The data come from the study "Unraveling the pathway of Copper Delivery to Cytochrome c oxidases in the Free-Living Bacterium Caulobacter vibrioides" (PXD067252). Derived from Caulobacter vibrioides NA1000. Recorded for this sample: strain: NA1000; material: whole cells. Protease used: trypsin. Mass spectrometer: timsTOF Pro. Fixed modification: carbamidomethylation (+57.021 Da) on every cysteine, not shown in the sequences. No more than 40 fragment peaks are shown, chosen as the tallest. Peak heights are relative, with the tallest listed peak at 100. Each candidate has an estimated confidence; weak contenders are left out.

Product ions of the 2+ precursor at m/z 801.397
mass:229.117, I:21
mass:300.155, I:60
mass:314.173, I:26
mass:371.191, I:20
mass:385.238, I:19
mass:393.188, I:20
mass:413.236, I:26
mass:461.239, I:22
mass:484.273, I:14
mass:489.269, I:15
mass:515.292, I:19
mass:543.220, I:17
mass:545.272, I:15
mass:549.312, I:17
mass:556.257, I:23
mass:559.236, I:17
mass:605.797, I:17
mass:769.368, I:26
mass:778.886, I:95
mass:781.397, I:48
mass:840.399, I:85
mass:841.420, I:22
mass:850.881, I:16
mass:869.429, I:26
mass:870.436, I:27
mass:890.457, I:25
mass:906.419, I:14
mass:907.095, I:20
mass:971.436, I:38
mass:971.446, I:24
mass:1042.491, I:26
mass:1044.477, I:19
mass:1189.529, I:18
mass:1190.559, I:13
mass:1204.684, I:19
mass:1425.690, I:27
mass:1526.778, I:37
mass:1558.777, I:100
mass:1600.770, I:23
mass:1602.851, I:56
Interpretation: VEALFAMANVYSMR
Assignment confidence: 0.99
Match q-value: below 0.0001
From protein: Low temperature requirement protein A (CCNA_01286, A0A0H3C920)
Position in protein: 42-55
Observed mass: 1600.779 Da
Order not shown by the fragments: V1-E2, N9-V10, S12-R14
Peak annotations:
  229.12 b2
  300.16 b3
  393.19 y3
  413.24 b4
  461.24 int(EALF)
  556.26 y4
  769.37 y6
  840.40 y7
  971.45 y8
  1042.49 y9
  1189.53 y10